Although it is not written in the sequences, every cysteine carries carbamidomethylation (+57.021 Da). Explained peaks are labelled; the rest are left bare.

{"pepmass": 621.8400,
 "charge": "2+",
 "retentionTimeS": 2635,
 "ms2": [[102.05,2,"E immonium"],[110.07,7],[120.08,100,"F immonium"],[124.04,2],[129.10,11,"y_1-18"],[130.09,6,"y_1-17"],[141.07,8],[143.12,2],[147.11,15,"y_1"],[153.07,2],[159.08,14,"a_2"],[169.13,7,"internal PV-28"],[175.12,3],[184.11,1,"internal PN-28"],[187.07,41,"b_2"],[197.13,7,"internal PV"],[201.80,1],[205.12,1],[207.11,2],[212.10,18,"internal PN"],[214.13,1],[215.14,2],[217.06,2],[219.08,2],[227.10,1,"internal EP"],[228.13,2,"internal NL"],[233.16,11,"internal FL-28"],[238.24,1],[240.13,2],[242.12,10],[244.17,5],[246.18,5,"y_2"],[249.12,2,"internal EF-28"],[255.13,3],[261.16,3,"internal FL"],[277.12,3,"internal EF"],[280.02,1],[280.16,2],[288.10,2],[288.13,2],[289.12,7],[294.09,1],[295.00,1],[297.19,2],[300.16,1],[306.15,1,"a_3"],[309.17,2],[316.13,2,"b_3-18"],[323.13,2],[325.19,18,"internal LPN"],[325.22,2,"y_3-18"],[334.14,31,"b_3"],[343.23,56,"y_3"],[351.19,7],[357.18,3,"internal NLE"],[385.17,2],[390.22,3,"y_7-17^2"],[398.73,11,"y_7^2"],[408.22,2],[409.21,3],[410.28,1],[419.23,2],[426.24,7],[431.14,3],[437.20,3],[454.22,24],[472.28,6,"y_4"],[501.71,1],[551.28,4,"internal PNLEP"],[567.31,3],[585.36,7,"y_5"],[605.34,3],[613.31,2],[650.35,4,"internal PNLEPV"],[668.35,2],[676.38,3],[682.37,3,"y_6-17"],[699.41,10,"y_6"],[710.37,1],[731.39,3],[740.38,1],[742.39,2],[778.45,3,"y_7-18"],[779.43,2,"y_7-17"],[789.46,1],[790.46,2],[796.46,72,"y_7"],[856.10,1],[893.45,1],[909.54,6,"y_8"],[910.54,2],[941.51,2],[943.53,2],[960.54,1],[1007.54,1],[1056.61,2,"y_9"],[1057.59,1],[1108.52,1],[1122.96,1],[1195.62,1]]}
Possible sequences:
1. GEFLPNLEPVK (very strong, 99%)
Formula: C58H91N13O17 | Neutral mass: 1241.665 Da

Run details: Recorded for this sample: run type: standard. MS/MS fragmentation: HCD. No biological sample was used; the peptides were synthesised.